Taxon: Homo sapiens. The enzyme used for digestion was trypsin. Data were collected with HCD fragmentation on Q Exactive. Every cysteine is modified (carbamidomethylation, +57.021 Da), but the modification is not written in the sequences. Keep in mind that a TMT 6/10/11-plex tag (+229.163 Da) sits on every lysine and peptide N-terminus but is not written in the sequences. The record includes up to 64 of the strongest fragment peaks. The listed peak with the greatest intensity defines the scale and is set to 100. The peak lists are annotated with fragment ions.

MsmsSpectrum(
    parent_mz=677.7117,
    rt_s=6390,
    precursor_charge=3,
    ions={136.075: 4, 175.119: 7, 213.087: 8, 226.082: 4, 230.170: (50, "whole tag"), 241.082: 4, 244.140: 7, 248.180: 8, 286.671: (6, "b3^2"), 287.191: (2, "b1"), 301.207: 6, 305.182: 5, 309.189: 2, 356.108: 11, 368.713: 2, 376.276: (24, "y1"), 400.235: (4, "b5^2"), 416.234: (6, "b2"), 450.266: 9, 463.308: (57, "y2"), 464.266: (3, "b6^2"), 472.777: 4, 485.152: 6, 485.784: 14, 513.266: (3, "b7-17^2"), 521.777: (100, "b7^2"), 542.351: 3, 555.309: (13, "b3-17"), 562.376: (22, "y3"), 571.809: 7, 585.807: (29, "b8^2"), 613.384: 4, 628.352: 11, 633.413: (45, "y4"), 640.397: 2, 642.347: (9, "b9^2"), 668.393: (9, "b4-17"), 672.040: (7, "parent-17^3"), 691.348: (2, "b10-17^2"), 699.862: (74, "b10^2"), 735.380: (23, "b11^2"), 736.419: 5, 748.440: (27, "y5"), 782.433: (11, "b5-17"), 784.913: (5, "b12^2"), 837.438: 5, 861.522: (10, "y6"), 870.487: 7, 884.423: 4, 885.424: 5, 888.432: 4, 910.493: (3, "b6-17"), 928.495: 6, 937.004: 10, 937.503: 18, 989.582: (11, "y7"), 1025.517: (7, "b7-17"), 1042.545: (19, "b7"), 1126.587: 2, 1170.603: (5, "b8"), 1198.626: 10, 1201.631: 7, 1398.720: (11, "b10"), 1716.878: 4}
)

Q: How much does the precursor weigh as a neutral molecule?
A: Applying (m/z − 1.00728) × 3 yields 2030.113 Da.

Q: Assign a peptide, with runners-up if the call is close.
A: {"GERLNQDQLDAVSK": "very high"}

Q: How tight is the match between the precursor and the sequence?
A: The calculated m/z equals 677.7127; accordingly, the error equals -1.4 ppm.